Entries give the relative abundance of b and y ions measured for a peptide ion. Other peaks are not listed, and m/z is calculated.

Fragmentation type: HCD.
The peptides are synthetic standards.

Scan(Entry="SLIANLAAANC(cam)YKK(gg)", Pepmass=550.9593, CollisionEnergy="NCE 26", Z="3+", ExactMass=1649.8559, mz=[201.123, 261.156, 314.207, 356.676, 385.245, 389.251, 413.697, 449.216, 484.735, 499.287, 520.253, 552.314, 576.795, 633.817, 669.335, 683.409, 712.345, 725.877, 826.388, 897.425, 968.462, 1039.499, 1152.583], intensity=[7900, 2000, 2100, 500, 600, 1200, 1200, 1300, 800, 700, 2200, 1899, 1500, 2900, 5801, 300, 2300, 10000, 4199, 4700, 5698, 4199, 500], annotation=["b2", "y1", "b3", "y4++", "b4", "y2", "y5++", "y6++", "y7++", "b5", "y8++", "y3", "y9++", "y10++", "y11++", "b7", "y4", "y12++", "y5", "y6", "y7", "y8", "y9"])

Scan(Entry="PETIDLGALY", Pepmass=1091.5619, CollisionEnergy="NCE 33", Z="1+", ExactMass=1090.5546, mz=[227.103, 295.165, 328.150, 423.224, 441.234, 536.308, 556.261, 651.335, 669.345, 726.367, 797.404, 910.488], intensity=[4199, 500, 7500, 2500, 1700, 300, 10000, 1600, 1400, 1000, 2400, 600], annotation=["b2", "y2", "b3", "y4", "b4", "y5", "b5", "y6", "b6", "b7", "b8", "b9"])

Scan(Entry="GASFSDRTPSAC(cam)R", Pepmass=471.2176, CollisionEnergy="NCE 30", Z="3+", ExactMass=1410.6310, mz=[129.066, 175.119, 216.098, 295.639, 406.187, 424.214, 460.217, 481.727, 493.219, 503.733, 525.243, 590.271, 598.777, 642.294, 691.319], intensity=[1100, 400, 500, 400, 200, 1500, 100, 1200, 500, 200, 10000, 1500, 4600, 9199, 400], annotation=["b2", "y1", "b3", "y5++", "y3", "y7++", "b9++", "y8++", "y4", "b10++", "y9++", "y5", "y10++", "y11++", "y6"])

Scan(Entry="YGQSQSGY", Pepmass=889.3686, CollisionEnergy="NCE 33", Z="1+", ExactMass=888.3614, mz=[182.081, 221.092, 239.103, 326.135, 349.151, 436.183, 454.193, 541.225, 564.241, 651.273, 708.295, 726.305], intensity=[3201, 3101, 2800, 4500, 10000, 10000, 2100, 1600, 1899, 2500, 700, 700], annotation=["y1", "b2", "y2", "y3", "b3", "b4", "y4", "y5", "b5", "b6", "b7", "y7"])

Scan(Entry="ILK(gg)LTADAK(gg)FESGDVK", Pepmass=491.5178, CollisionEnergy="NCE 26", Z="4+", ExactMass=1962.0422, mz=[147.113, 227.175, 235.160, 246.181, 253.134, 291.702, 342.226, 361.208, 391.190, 418.230, 435.258, 469.313, 505.262, 512.259, 547.777, 573.297, 579.632, 582.397, 591.846, 605.291, 617.327, 634.304, 640.810, 683.445, 691.333, 747.875, 754.482, 781.373, 1023.511, 1094.548, 1209.575], intensity=[3000, 4500, 1000, 7998, 600, 800, 1200, 600, 1000, 1899, 800, 3201, 9399, 3101, 4900, 400, 3999, 2300, 800, 5698, 4900, 7500, 7700, 1100, 4700, 1801, 700, 10000, 900, 600, 500], annotation=["y1", "b2", "b3++", "y2", "y5++", "b4++", "b5++", "y3", "y7++", "y4", "b7++", "b3", "y5", "y8++", "y9++", "b14+++", "y14+++", "b4", "b9++", "y10++", "y15+++", "y6", "y11++", "b5", "y12++", "y13++", "b6", "y7", "y8", "y9", "y10"])